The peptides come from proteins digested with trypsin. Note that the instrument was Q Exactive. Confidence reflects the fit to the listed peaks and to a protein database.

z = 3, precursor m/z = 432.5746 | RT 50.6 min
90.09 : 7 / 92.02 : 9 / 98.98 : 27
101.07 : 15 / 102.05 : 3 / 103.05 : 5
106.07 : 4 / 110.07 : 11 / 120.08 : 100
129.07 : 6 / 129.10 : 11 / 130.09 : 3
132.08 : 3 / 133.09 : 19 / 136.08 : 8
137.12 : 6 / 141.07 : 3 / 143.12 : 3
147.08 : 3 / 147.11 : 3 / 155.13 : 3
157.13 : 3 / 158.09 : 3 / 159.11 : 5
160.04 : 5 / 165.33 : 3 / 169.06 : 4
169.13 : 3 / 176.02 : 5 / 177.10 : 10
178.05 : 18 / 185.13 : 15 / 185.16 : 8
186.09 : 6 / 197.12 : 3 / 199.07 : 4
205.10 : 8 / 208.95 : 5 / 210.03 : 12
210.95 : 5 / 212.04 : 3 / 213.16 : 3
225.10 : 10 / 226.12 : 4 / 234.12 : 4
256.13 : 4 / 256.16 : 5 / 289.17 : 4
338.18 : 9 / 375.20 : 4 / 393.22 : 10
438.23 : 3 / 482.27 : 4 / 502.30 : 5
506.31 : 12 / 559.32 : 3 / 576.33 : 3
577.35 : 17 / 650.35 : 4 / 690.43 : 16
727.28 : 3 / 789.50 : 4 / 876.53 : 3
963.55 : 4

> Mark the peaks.
101.07 is imm(Q); 110.07 is imm(H); 120.08 is imm(F); 158.09 is internal GQ-CO; 177.10 is a_2; 185.13 is y_1; 185.16 is internal VL-CO; 186.09 is internal GQ; 197.12 is y_3++; 205.10 is b_2; 213.16 is internal VL; 256.16 is y_2; 289.17 is y_5++; 393.22 is y_3; 506.31 is y_4; 577.35 is y_5; 690.43 is y_6; 789.50 is y_7; 876.53 is y_8; 963.55 is y_9

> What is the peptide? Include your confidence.
1) FGQSSVLAIHAR(+10) (very high, 99%)

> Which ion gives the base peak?
For m/z 120.08, the assignment is imm(F): the immonium ion of phenylalanine.

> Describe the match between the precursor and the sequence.
m/z calculated: 432.5747. Resulting error: -0.1 ppm.

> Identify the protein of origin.
Zinc finger protein 768 (ZNF768, Q9H5H4), residues 438 to 449.